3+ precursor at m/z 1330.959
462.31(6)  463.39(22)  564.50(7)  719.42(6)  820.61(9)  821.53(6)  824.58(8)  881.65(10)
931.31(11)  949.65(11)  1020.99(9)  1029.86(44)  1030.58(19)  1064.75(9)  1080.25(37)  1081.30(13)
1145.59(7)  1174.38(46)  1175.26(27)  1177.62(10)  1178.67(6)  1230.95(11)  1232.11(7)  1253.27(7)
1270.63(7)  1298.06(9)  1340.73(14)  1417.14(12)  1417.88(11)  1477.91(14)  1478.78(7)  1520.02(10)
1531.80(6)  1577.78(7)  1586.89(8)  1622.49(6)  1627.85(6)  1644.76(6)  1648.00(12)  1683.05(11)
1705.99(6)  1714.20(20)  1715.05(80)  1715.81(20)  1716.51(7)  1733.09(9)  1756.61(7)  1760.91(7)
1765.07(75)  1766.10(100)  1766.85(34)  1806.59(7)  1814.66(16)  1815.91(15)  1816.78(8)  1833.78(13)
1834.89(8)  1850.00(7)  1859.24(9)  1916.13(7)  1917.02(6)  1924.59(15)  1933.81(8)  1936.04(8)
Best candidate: HLIVTPSGC(+47.98)GEQNM(+15.99)IGMTPTVIAVHYLDETEQWEK
How sure: 80%
Fragment matches: 462.31 [y3+], 719.42 [y5+], 820.61 [y6+], 949.65 [y7+], 1064.75 [y8+], 1177.62 [y9+], 1340.73 [y10+], 1477.91 [y11+], 1648.00 [y13+], 824.58 [y13++], 1760.91 [y14+], 1029.86 [y17++], 1080.25 [y18++], 1145.59 [y19++], 1174.38 [y20++], 1230.95 [y21++], 1622.49 [y28++], 1714.20 [y30++], 1765.07 [y31++], 1814.66 [y32++], 463.39 [b4+], 564.50 [b5+], 1270.63 [b12+], 1531.80 [b14+], 1644.76 [b15+], 1815.91 [b17-NH3+], 1916.13 [b18-H2O+], 1178.67 [y9+ iso1], 1478.78 [y11+ iso1], 1816.78 [b17-NH3+ iso1]

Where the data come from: Organism(s): Homo sapiens. Proteins were digested with trypsin. MS2 spectra: CID, acquired on LTQ Orbitrap Velos. Fragment m/z values are accurate only to about 0.5.